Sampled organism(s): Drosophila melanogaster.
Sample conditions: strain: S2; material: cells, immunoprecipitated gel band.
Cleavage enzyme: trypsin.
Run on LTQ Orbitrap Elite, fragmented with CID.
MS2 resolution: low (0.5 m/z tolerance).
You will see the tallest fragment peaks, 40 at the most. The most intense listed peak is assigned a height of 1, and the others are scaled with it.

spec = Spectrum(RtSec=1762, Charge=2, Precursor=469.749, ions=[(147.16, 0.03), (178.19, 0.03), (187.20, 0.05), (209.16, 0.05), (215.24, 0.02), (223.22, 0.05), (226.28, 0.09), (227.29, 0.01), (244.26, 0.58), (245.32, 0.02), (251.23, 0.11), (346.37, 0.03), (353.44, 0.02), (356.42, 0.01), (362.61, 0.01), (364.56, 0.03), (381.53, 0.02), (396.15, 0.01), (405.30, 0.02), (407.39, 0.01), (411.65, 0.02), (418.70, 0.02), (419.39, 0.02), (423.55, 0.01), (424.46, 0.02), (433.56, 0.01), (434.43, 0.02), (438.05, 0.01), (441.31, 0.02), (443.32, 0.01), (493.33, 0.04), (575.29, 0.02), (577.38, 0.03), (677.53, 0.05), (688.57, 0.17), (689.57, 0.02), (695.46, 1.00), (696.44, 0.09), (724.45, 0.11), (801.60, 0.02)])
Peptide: HILESDPK (prob. 99%)
Theoretical neutral mass: 937.4869 Da
Cleavages seen: 5 of 7
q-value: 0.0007
Organism: Drosophila melanogaster
Observed mass: 937.483 Da
Explained peaks:
147.16,y1
244.26,y2
688.57,y6
801.60,y7
251.23,b2
493.33,b4
695.46,b6
226.28,y2-H2O
346.37,b3-H2O
677.53,b6-H2O
223.22,a2
689.57,y6 iso1
696.44,b6 iso1